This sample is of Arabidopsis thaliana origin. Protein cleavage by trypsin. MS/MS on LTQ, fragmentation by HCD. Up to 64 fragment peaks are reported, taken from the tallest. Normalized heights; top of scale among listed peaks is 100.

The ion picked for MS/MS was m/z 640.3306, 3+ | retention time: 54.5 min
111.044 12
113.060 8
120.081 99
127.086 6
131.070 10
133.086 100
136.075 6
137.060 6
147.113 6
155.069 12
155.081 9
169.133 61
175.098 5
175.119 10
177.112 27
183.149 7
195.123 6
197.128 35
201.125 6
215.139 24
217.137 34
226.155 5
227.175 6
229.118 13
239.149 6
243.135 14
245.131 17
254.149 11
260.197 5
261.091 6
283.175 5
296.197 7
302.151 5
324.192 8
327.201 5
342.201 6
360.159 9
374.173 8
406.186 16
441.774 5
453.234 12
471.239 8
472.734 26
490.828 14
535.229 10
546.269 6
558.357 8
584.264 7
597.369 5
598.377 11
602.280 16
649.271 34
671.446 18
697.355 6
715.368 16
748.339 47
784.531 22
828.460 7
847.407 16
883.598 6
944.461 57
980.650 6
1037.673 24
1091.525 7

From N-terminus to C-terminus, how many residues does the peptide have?
Peptide length = 16 residues.

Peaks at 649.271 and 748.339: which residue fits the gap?
It works out to 99.068, which fits valine (V) (residue mass 99.068).

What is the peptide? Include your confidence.
EIVEMILFPVVNEAC(+57.02)R
Confidence: 99%
Alternatives: none found

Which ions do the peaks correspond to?
mz,ion
120.081,imm. F
169.133,int PV-CO
175.119,y1
197.128,int PV
201.125,int VE-CO
215.139,a2
217.137,int MI-CO
227.175,int IL
229.118,int VE
243.135,b2
245.131,int MI
261.091,int EM
296.197,int PVV
324.192,b3-H2O
342.201,b3
360.159,int VEM
374.173,int EMI
406.186,y3
453.234,b4-H2O
471.239,b4
472.734,y8^2
535.229,y4
546.269,y9^2
602.280,b5
649.271,y5
697.355,b6-H2O
715.368,b6
748.339,y6
828.460,b7
847.407,y7
944.461,y8
1091.525,y9

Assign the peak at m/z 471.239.
m/z 471.239 is labelled b4, which refers to the first 4 residues (EIVE), charge 1+.